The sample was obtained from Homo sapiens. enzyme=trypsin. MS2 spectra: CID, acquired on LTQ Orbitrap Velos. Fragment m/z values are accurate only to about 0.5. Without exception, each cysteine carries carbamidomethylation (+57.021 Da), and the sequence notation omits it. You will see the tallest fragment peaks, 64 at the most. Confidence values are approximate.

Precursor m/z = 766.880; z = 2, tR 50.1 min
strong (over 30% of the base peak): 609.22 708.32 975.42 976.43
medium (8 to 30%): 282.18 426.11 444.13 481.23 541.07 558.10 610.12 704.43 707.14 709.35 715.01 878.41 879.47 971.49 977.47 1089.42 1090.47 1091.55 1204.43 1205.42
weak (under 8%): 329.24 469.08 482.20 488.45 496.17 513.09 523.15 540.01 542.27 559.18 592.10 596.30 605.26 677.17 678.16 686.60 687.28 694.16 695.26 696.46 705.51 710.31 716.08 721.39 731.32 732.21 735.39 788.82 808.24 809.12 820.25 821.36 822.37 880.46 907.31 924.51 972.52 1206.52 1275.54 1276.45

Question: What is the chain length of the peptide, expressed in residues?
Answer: Number of residues: 14.

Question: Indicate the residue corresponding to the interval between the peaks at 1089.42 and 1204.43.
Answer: The residue matching the gap of 115.01 is aspartate (D), residue mass 115.03.

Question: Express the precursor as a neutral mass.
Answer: M = (m/z − 1.00728) × 2 = 1531.745 Da.

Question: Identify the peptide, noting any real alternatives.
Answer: CPADNPGLVQAQPR(+10.01)
Confidence in the match: 0.99
Alternative assignments: none

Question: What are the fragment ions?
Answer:
y2: 282.18
b4-18: 426.11
b4: 444.13
y4: 481.23
b5-18: 540.01
b5-17: 541.07
b5-17 isotope: 542.27
b5: 558.10
b5 isotope: 559.18
y5: 609.22
b7-18: 694.16
y6: 708.32
b8-17: 808.24
b8-17 isotope: 809.12
y7: 821.36
y7 isotope: 822.37
y8: 878.41
y8 isotope: 879.47
b9-17: 907.31
y9: 975.42
y9 isotope: 976.43
y10: 1089.42
y11: 1204.43
y11 isotope: 1205.42
y12: 1275.54
y12 isotope: 1276.45

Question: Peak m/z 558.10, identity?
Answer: It is b5 at m/z 558.10: the first 5 residues (CPADN), charge 1+.

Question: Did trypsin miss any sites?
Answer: No missed sites.